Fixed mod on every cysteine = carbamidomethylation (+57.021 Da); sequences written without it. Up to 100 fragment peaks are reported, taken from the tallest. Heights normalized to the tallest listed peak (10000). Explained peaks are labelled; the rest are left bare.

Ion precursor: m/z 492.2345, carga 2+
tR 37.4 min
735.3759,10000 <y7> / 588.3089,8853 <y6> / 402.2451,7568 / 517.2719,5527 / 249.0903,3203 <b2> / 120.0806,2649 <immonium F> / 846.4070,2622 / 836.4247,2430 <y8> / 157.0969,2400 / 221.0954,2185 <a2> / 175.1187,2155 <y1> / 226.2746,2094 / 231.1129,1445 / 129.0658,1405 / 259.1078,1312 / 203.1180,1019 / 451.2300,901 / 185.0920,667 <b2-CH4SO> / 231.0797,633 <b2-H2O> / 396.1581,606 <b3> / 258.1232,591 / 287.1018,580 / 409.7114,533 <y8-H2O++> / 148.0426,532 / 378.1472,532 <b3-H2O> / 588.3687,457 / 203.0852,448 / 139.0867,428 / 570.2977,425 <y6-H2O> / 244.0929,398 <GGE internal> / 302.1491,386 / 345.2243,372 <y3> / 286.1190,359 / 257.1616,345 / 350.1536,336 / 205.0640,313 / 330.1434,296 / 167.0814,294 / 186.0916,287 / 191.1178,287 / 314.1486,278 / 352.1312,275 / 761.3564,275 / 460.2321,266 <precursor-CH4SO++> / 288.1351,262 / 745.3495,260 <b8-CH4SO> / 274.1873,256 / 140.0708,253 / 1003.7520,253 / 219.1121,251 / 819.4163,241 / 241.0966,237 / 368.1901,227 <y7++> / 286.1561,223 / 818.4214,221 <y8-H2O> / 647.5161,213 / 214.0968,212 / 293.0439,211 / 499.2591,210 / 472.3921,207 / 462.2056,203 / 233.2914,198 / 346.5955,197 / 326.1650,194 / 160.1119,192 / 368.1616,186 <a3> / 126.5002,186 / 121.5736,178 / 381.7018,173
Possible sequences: {"M[Oxidation]TFGGEGLR": 0.95}
Elemental formula: C41H66N12O14S | Precursor mass error: +0.2 ppm | Matched intensity: 49% | Bond coverage: 5 of 8 | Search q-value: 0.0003 | Precursor neutral mass: 982.454 Da | Residues whose order the peaks leave open: G4-E6, G7-L8

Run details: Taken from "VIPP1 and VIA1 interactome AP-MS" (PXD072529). Species listed for the study: Synechocystis sp. PCC 6803 and Chlamydomonas reinhardtii. Sample conditions: extract: co-immunoprecipitation eluate, in-gel trypsin digest. Enzyme: trypsin. Fragment ions were generated by HCD.